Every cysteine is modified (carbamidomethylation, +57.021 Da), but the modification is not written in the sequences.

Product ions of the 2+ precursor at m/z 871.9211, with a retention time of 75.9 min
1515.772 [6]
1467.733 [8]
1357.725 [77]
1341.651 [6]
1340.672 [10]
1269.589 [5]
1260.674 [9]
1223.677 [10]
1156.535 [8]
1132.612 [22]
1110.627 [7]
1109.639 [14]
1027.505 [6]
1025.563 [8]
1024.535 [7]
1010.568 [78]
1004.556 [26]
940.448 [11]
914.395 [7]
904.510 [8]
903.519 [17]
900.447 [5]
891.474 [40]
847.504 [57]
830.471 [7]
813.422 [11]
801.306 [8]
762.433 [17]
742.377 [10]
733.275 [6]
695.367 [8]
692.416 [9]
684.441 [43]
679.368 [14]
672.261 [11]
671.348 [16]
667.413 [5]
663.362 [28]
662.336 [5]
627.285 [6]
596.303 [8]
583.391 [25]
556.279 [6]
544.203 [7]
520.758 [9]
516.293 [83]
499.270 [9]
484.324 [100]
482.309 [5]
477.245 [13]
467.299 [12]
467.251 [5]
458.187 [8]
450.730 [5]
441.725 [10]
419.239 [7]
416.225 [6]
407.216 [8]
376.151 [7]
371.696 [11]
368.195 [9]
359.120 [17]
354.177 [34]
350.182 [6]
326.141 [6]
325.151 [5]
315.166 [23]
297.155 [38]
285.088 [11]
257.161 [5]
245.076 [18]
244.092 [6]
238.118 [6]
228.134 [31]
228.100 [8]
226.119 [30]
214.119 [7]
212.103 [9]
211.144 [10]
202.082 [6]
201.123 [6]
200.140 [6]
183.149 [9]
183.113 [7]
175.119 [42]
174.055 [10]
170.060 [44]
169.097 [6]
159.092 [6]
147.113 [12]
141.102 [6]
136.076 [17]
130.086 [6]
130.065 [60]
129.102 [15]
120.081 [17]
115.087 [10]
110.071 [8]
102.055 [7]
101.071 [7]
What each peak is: 102.055 (imm E), 136.076 (imm Y), 159.092 (imm W), 175.119 (y1), 257.161 (y2-NH3), 359.120 (int DEN), 458.187 (int DENV), 467.299 (y4-NH3), 484.324 (y4), 583.391 (y5), 667.413 (y6-NH3), 684.441 (y6), 733.275 (b6), 830.471 (y7-NH3), 847.504 (y7), 1010.568 (y8), 1109.639 (y9), 1223.677 (y10), 1467.733 (y12)
Peptide: GW[Dioxidation]DENVYYTVPLVR
Conf.: 0.85
Mods: dioxidation on W2; Bonds covered: 9 of 13; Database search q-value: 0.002; From protein: Protein NipSnap homolog 1 (NIPSNAP1, Q9BPW8); Location: 255-268; Protein's organism: Homo sapiens

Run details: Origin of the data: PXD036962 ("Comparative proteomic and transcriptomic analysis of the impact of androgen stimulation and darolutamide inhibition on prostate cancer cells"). Species of origin: Homo sapiens. Proteins were subjected to digestion with trypsin. Spectra from Q Exactive Plus, fragmentation method HCD.